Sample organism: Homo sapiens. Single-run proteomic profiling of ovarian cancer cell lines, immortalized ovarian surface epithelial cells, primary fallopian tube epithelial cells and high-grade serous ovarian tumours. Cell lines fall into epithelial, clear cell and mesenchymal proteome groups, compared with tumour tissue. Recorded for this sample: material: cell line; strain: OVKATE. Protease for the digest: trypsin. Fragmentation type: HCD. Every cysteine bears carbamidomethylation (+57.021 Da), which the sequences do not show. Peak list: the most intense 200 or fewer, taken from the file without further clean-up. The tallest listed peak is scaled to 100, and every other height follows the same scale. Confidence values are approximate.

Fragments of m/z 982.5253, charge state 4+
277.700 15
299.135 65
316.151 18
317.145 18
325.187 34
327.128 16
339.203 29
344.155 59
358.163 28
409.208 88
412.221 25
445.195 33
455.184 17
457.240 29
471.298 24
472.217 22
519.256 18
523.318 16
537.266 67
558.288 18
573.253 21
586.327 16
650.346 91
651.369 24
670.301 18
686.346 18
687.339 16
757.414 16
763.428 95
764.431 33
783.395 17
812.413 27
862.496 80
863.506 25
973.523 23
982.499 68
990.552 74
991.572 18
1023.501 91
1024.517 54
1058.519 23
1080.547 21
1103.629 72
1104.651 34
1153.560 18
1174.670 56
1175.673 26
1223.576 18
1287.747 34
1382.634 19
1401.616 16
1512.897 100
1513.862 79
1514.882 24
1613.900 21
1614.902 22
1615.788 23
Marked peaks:
- 409.208: y3+
- 537.266: y4+
- 650.346: y5+
- 763.428: y6+
- 862.496: y7+
- 990.552: y8+
- 1103.629: y9+
- 1174.670: y10+
- 1287.747: y11+
- 1512.897: y13+
- 1613.900: y14+
- 317.145: b3+
- 1058.519: b10+
- 1615.788: b15+
- 519.256: y4-H2O+
- 973.523: y8-NH3+
- 299.135: b3-H2O+
- 412.221: b4-H2O+
- 670.301: b7-H2O+
- 783.395: b8-H2O+
- 344.155: int QSQ
- 457.240: int IQSQ
- 523.318: int PQLAL
- 764.431: y6+ iso1
- 863.506: y7+ iso1
- 1175.673: y10+ iso1
- 1614.902: y14+ iso1
Top hit: NTTLGNSLQESLDELIQSQQITPQLALQVLLQFDK with an M+1 precursor
Assignment confidence: 75%
Close rivals: NTTLGNSLQESLDELIQSQQITPQ(deam)LALQVLLQFDK (10%)
Protein's organism: Homo sapiens